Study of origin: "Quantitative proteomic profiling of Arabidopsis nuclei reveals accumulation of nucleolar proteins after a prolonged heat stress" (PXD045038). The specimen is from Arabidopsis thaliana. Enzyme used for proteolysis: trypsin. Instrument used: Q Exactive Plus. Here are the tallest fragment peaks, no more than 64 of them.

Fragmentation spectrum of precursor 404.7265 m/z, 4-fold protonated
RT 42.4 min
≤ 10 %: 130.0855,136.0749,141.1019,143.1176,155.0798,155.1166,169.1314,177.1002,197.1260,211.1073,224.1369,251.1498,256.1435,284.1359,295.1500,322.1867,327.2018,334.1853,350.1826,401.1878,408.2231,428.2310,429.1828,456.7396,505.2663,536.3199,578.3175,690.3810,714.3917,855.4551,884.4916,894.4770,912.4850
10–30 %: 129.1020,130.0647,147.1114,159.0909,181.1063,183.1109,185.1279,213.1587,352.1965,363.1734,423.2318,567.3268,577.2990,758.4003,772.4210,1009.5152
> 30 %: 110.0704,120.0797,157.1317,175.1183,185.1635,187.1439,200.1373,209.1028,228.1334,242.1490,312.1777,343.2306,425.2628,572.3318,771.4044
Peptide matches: {"ALTIHAPGPWFLHR": "99%"}
Precursor error: -0.9 ppm; Share of listed intensity explained: 44%; Bond coverage: 10 of 13; Protein: At5g13070 (At5g13070, Q9FYA3); Residues the ladder does not order: A1-L2, T3-H5
Fragment assignments: 157.1317 -> a(2), 120.0797 -> imm. F, 572.3318 -> y(4), 425.2628 -> y(3), 110.0704 -> imm. H, 175.1183 -> y(1), 312.1777 -> y(2), 758.4003 -> y(5), 352.1965 -> TIH internal, 159.0909 -> imm. W, 185.1279 -> b(2), 423.2318 -> TIHA internal, 363.1734 -> HAPG internal, 912.4850 -> y(7), 505.2663 -> y(8)++, 428.2310 -> y(6)++, 536.3199 -> b(5), 295.1500 -> y(2)-NH3, 322.1867 -> IHA internal, 855.4551 -> y(6), 456.7396 -> y(7)++, 334.1853 -> TIH-H2O internal